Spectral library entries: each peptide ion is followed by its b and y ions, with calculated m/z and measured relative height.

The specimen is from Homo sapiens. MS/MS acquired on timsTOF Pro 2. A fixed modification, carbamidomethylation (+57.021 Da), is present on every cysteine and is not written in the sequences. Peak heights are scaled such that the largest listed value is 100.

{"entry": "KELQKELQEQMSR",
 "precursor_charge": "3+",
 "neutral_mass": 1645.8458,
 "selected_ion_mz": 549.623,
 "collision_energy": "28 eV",
 "peak_mz": [371.229, 378.716, 389.679, 393.191, 435.258, 446.221, 499.287, 521.250, 563.809, 574.790, 638.819, 650.293, 693.358, 695.361, 756.425, 759.883, 778.351, 869.509, 891.435, 997.568, 1020.478, 1148.573, 1276.631],
 "ab": [29, 70, 64, 54, 39, 96, 34, 46, 30, 97, 66, 99, 100, 74, 14, 67, 63, 41, 80, 16, 84, 66, 54],
 "label": ["b3", "b6++", "y6++", "y3", "b7++", "y7++", "b4", "y4", "b9++", "y9++", "y10++", "y5", "b11++", "y11++", "b6", "y12++", "y6", "b7", "y7", "b8", "y8", "y9", "y10"]}

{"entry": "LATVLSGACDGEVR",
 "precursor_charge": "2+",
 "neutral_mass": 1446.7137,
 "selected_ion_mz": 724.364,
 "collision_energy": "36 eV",
 "peak_mz": [274.187, 286.176, 385.245, 403.230, 460.251, 498.329, 575.278, 585.361, 642.382, 713.419, 735.309, 806.346, 863.368, 950.400, 1063.484, 1162.552, 1263.600, 1273.609],
 "ab": [9, 39, 36, 18, 48, 36, 37, 41, 16, 30, 38, 8, 39, 100, 58, 8, 8, 19],
 "label": ["y2", "b3", "b4", "y3", "y4", "b5", "y5", "b6", "b7", "b8", "y6", "y7", "y8", "y9", "y10", "y11", "y12", "b13"]}

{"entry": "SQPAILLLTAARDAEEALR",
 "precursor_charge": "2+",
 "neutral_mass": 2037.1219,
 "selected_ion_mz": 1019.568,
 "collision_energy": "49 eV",
 "peak_mz": [288.203, 359.240, 488.283, 688.362, 723.440, 803.389, 1101.565, 1350.774, 1541.865],
 "ab": [49, 56, 78, 47, 22, 22, 93, 100, 67],
 "label": ["y2", "y3", "y4", "y6", "b7", "y7", "y10", "b13", "y14"]}

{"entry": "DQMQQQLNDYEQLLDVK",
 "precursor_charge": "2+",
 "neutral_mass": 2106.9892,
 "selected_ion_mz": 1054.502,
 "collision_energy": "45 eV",
 "peak_mz": [244.093, 361.208, 474.292, 503.192, 587.376, 631.250, 715.435, 759.309, 844.477, 872.393, 1007.541, 1122.568, 1236.611, 1393.569, 1477.753, 1521.627],
 "ab": [16, 100, 37, 76, 15, 73, 28, 57, 51, 17, 32, 41, 29, 29, 28, 13],
 "label": ["b2", "y3", "y4", "b4", "y5", "b5", "y6", "b6", "y7", "b7", "y8", "y9", "y10", "b11", "y12", "b12"]}

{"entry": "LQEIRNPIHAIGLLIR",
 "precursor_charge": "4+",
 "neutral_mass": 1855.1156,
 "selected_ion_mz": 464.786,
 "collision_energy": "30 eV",
 "peak_mz": [514.371, 571.393, 684.477, 743.472, 754.421, 755.514, 851.473, 892.573],
 "ab": [85, 100, 66, 46, 28, 35, 15, 35],
 "label": ["y4", "y5", "y6", "y13++", "b6", "y7", "b7", "y8"]}

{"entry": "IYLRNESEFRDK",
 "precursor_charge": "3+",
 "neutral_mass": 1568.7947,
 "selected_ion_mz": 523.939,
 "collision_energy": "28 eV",
 "peak_mz": [277.155, 565.309, 590.789, 647.331, 728.863, 781.384, 789.425, 910.427, 1024.469],
 "ab": [56, 66, 66, 67, 100, 31, 12, 26, 31],
 "label": ["b2", "y4", "y9++", "y10++", "y11++", "y6", "b6", "y7", "y8"]}

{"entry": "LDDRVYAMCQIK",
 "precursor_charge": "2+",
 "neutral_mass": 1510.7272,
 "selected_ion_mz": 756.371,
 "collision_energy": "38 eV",
 "peak_mz": [500.246, 548.286, 599.315, 679.327, 964.456, 1124.486, 1252.545, 1365.629],
 "ab": [21, 100, 94, 21, 89, 38, 64, 47],
 "label": ["b4", "y4", "b5", "y5", "b8", "b9", "b10", "b11"]}

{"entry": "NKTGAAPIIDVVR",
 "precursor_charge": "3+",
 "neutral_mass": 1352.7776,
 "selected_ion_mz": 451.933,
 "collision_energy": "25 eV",
 "peak_mz": [243.145, 274.187, 320.674, 373.256, 401.214, 406.255, 472.251, 488.283, 543.289, 601.367, 640.341, 714.451, 753.425, 811.504],
 "ab": [11, 7, 9, 29, 10, 26, 19, 66, 100, 93, 7, 14, 17, 11],
 "label": ["b2", "y2", "b7++", "y3", "b4", "y7++", "b5", "y4", "b6", "y5", "b7", "y6", "b8", "y7"]}

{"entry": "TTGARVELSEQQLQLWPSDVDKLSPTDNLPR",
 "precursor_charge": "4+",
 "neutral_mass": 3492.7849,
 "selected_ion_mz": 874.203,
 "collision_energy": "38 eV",
 "peak_mz": [260.124, 450.233, 458.248, 499.299, 522.770, 570.822, 586.799, 628.336, 650.828, 677.870, 707.370, 771.400, 812.426, 827.426, 827.942, 828.457, 899.458, 915.489, 920.465, 920.981, 977.007, 1012.542, 1041.037, 1044.532, 1097.579, 1300.649, 1469.759],
 "ab": [35, 44, 26, 27, 24, 54, 11, 29, 68, 24, 100, 45, 13, 36, 46, 28, 23, 15, 28, 12, 46, 62, 24, 26, 44, 39, 47],
 "label": ["b3", "y8++", "b9++", "y4", "b10++", "y10++", "b11++", "y11++", "b12++", "y12++", "b13++", "b14++", "y7", "y15++", "b15++", "b8", "y8", "b9", "y16++", "b16++", "y17++", "y9", "y18++", "b10", "y19++", "b12", "y13"]}

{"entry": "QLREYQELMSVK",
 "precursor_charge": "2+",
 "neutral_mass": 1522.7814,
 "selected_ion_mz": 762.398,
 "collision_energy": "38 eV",
 "peak_mz": [246.181, 333.213, 398.251, 464.254, 577.338, 690.357, 947.458, 997.502, 1060.542, 1126.545, 1191.583, 1278.615, 1377.683, 1395.730],
 "ab": [100, 58, 22, 47, 67, 58, 52, 21, 50, 28, 62, 12, 27, 27],
 "label": ["y2", "y3", "b3", "y4", "y5", "b5", "b7", "y8", "b8", "y9", "b9", "b10", "b11", "y11"]}

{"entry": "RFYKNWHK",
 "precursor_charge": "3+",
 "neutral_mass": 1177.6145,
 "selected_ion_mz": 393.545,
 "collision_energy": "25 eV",
 "peak_mz": [284.172, 292.651, 304.177, 355.193, 438.230, 467.240, 470.251, 584.294, 709.378, 712.389],
 "ab": [22, 30, 100, 58, 9, 20, 43, 83, 39, 26],
 "label": ["y2", "y4++", "b2", "b5++", "y6++", "b3", "y3", "y4", "b5", "y5"]}